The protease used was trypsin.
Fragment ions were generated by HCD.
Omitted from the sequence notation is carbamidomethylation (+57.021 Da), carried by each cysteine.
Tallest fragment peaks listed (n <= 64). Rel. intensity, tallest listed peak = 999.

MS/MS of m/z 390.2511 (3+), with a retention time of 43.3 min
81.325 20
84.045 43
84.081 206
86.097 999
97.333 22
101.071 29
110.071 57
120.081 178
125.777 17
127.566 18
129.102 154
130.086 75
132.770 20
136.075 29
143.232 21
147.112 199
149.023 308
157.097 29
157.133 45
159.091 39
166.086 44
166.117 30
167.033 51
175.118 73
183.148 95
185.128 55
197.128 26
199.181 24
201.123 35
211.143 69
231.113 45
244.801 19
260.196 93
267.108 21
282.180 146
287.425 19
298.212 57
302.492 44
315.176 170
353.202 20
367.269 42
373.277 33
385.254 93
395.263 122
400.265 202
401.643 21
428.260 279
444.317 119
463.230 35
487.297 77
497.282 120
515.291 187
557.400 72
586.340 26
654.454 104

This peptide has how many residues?
Its length is 11 residues.

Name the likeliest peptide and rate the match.
RTGISPLALIK, 99%

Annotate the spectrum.
* 84.081 = Imm-K-NH3
* 86.097 = Imm-L/I
* 129.102 = y1-H2O
* 130.086 = y1-NH3
* 147.112 = y1
* 157.133 = internal-LA-CO
* 183.148 = internal-PL-CO
* 185.128 = internal-LA
* 201.123 = internal-IS
* 211.143 = internal-PL
* 260.196 = y2
* 282.180 = internal-PLA
* 298.212 = internal-LAL
* 315.176 = b3
* 373.277 = y3
* 395.263 = internal-PLAL
* 400.265 = a4
* 428.260 = b4
* 444.317 = y4
* 487.297 = a5
* 497.282 = b5-H2O
* 515.291 = b5
* 557.400 = y5
* 654.454 = y6